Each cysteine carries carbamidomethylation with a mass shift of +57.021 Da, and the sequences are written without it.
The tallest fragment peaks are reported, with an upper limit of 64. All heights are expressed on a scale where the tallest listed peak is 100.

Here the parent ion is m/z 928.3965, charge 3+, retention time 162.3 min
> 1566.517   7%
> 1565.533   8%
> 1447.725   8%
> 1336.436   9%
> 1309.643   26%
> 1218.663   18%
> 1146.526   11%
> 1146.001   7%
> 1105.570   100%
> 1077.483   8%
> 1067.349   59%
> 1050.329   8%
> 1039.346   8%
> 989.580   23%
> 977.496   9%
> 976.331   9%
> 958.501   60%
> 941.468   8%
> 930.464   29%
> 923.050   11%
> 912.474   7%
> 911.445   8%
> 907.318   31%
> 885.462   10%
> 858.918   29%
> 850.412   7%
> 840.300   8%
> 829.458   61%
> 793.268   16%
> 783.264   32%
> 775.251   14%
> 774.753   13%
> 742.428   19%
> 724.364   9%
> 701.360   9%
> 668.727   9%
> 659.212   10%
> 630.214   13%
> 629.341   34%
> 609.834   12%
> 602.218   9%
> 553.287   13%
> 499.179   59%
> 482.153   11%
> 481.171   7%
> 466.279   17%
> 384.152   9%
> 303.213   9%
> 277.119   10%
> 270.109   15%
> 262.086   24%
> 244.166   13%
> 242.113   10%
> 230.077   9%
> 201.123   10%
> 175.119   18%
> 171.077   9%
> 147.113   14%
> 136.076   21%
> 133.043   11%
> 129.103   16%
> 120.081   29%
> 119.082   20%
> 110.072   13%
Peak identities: 110.072 immonium H; 120.081 immonium F; 129.103 y1-H2O; 133.043 immonium C(cam); 136.076 immonium Y; 147.113 y1; 201.123 int(SL); 230.077 int(DN); 262.086 b2; 270.109 int(PGD); 277.119 int(FE); 303.213 y2; 384.152 int(PGDN); 466.279 y3; 499.179 int(PGDND); 553.287 y8^2; 602.218 a5; 609.834 y9^2; 629.341 y4; 630.214 b5; 668.727 b11^2; 724.364 y11^2; 742.428 y5; 774.753 b13-NH3^2; 775.251 b13-NH3^2+i; 783.264 b13^2; 793.268 b6; 829.458 y6; 850.412 y14-NH3^2; 858.918 y14^2; 907.318 b7; 941.468 y7-NH3; 958.501 y7; 1050.329 b8-NH3; 1067.349 b8; 1077.483 y17^2; 1105.570 y8; 1146.001 y18^2; 1218.663 y9; 1447.725 y11; 1565.533 b13
Interpretation: TCACHYNCPGDNDIFESLYYRK [high]
Modified residues: only the fixed ones
Formula: C119H171N33O39S3
Error: +3.7 ppm
Share of listed intensity explained: 75%
From protein: CCN family member 2 (CCN2, P29279)
Organism: Homo sapiens
Measured neutral mass: 2782.168 Da
Residues whose order the peaks leave open: T1-C2, A3-C4, P9-D11, N12-D13

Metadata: Source organism: Homo sapiens. Experimental condition: material: cell line; strain: KURAMOCHI. Enzyme used for proteolysis: trypsin. For these spectra the fragmentation method was HCD.